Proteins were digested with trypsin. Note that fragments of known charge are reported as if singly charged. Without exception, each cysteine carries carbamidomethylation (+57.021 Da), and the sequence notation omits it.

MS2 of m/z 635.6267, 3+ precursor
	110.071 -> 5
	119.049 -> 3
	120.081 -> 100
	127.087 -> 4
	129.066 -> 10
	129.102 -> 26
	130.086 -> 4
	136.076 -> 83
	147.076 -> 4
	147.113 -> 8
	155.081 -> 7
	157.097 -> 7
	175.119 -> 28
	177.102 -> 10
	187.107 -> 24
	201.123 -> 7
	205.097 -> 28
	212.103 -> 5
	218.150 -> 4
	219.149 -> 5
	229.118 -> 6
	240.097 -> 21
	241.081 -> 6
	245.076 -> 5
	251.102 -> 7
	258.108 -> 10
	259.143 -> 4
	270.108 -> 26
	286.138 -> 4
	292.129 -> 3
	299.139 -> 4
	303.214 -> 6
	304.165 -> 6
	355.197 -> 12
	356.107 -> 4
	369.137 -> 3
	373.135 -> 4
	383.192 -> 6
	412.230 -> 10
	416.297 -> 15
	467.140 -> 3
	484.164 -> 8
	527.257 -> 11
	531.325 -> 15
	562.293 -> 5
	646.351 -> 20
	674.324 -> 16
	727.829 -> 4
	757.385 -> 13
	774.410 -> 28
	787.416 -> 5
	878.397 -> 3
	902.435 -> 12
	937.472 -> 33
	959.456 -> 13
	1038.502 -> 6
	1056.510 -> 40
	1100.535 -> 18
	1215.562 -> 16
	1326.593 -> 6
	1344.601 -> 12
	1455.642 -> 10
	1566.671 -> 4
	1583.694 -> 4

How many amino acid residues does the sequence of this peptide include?
The peptide is 15 residues long.

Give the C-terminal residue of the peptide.
The residue is arginine (R).

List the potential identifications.
FGVEQEDYYQDDLKR (almost certain, 99%)

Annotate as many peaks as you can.
y1 at 175.119 | y2 at 303.214 | y3 at 416.297 | y4 at 531.325 | y5 at 646.351 | y6 at 774.410 | y7 at 937.472 | y8 at 1100.535 | y9 at 1215.562 | y10 at 1344.601 | b2 at 205.097 | b3 at 304.165 | y6-17 at 757.385 | y10-18 at 1326.593 | y11-17 at 1455.642 | y11-18^2+ at 727.829 | y12-18 at 1583.694 | a2 at 177.102 | int(GV-28) at 129.102 | int(GV) at 157.097 | int(VE-28) at 201.123 | int(VE) at 229.118 | int(EQ-18) at 240.097 | int(ED) at 245.076 | int(EQ) at 258.108 | int(GVE) at 286.138 | int(YQ) at 292.129 | int(QED) at 373.135 | F immonium at 120.081 | Y immonium at 136.076

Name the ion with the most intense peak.
At m/z 120.081 the ion is F immonium, which denotes the immonium ion of phenylalanine.